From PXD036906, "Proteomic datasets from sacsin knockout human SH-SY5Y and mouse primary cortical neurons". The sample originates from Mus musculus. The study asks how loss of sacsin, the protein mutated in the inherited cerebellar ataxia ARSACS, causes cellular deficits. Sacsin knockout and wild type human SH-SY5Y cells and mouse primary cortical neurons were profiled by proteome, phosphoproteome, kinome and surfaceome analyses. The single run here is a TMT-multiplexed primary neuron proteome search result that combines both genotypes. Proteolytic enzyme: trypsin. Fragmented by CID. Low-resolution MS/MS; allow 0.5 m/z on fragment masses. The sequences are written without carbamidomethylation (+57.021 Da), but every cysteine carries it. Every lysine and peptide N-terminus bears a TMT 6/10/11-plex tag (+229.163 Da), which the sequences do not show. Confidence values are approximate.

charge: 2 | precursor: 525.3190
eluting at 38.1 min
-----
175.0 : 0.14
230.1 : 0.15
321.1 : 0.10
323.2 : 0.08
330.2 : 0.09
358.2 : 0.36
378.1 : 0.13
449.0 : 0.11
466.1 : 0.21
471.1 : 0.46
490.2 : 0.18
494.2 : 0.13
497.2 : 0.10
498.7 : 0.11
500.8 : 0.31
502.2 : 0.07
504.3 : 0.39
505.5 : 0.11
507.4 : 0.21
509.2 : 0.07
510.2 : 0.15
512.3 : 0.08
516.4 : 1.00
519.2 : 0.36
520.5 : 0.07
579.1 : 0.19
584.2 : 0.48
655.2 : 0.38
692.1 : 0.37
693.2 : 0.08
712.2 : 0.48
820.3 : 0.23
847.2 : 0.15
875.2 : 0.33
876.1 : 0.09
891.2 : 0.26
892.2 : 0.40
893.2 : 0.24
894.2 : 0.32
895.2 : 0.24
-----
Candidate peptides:
- QLIAGYR, probability 99%
Elemental formula: C45[13C]4H81N12[15N]O12; Error: +0.2 ppm; Intensity explained: 52%; Backbone bonds with an ion: 6 of 6; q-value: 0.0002; Species: Mus musculus; Precursor neutral mass: 1048.623 Da; Order not fixed by the main ion series: none
Fragment matches: 175.0 (y1), 466.1 (y4), 579.1 (y5), 692.1 (y6), 358.2 (b1), 471.1 (b2), 584.2 (b3), 655.2 (b4), 712.2 (b5), 875.2 (b6), 378.1 (y3-NH3), 449.0 (y4-NH3), 330.2 (a1), 516.4 (precursor-H2O++), 693.2 (y6 M+1), 876.1 (b6 M+1)